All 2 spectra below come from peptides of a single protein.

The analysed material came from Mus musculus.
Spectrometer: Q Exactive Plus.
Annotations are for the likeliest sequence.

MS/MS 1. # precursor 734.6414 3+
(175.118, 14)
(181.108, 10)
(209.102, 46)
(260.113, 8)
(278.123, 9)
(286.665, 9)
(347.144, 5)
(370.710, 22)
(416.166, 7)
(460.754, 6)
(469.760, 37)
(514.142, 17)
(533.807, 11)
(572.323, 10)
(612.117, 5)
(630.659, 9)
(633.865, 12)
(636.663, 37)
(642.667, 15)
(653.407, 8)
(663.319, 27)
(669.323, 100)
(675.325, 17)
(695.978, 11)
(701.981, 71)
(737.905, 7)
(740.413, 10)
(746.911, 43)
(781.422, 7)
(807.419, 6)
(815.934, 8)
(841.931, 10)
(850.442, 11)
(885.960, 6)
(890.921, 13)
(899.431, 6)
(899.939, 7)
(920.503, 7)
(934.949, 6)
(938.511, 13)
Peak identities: 175.12: y1+ | 572.32: y5+ | 286.67: y5++ | 740.41: y7+ | 370.71: y7++ | 938.51: y9+ | 469.76: y9++ | 533.81: y10++ | 633.87: y12++ | 746.91: y14++ | 209.10: b2+ | 920.50: y9-H2O+ | 460.75: y9-H2O++ | 737.91: y14-H2O++ | 781.42: y15-H3PO4++ | 278.12: b3-H3PO4+ | 612.12: b5-H3PO4+ | 181.11: a2+ | 701.98: prec-H3PO4+++
Candidate: HAS(ph)S(ph)S(ph)PESLKPTPAPGSRR (prob. 0.99)

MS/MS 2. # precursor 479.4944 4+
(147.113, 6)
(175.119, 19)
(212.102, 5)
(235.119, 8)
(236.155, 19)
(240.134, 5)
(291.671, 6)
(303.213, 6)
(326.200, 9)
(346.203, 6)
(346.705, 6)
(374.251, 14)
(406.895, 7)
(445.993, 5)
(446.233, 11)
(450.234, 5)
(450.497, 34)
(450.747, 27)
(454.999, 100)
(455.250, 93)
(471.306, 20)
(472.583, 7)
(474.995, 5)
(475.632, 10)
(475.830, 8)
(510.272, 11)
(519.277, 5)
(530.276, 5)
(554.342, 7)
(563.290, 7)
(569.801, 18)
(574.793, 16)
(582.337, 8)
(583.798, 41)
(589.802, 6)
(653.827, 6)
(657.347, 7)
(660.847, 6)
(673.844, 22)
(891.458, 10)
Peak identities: 175.12: y1+ | 303.21: y2+ | 374.25: y3+ | 471.31: y4+ | 236.16: y4++ | 455.25: b8++ | 519.28: b9++ | 583.80: b10++ | 554.34: y5-H3PO4+ | 326.20: y6-H3PO4++ | 510.27: b9-H2O++ | 574.79: b10-H2O++ | 673.84: b12-H3PO4++ | 455.00: prec-H3PO4++++ | 475.00: prec-H2O++++
Candidate: EAIREGRPQEPT(ph)PAKR (prob. 0.99)

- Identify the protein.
  Serine/arginine repetitive matrix protein 2 (Srrm2, Q8BTI8).